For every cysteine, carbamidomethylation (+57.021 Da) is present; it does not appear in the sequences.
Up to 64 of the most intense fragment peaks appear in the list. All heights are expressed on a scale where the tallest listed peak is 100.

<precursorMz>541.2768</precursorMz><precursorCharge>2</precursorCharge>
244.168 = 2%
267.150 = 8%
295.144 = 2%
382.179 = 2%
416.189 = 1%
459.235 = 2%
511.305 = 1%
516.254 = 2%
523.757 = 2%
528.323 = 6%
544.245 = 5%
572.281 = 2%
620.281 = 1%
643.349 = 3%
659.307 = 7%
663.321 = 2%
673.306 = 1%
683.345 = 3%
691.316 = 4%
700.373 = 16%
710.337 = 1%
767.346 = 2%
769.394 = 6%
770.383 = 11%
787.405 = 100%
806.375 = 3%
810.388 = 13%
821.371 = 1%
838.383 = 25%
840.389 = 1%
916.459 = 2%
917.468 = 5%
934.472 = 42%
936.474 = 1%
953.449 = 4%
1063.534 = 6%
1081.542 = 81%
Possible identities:
1. FFSGDRGAPK - 99%
Monoisotopic mass: 1080.5352 Da
Error: +3.5 ppm
Share of listed intensity explained: 87%
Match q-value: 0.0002
Source protein: Myelin basic protein (Mbp, P04370)
Species: Mus musculus
Neutral mass: 1080.539 Da
Order not fixed by the main ion series: R6-G7, P9-K10
Assignments: 244.168 = y2, 267.150 = a2, 295.144 = b2, 382.179 = b3, 416.189 = internal SGDR, 528.323 = y5, 643.349 = y6, 683.345 = y7-NH3, 700.373 = y7, 767.346 = b7, 769.394 = y8-H2O, 770.383 = y8-NH3, 787.405 = y8, 810.388 = a8, 838.383 = b8, 916.459 = y9-H2O, 934.472 = y9, 1081.542 = precursor

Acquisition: The sample was sourced from Mus musculus. Brain tissue sonicated in urea/SDS lysis buffer, lipid and nucleic acid removal, pre-clearing, enrichment of azide-labelled proteins on DBCO agarose beads, digestion, desalting; nanoElute C18 25 cm, 32 min gradient, timsTOF Pro DDA-PASEF. Recorded for this sample: extract: BONCAT-labelled protein enrichment (DBCO beads). Digestion protease: trypsin. Data acquired on timsTOF Pro.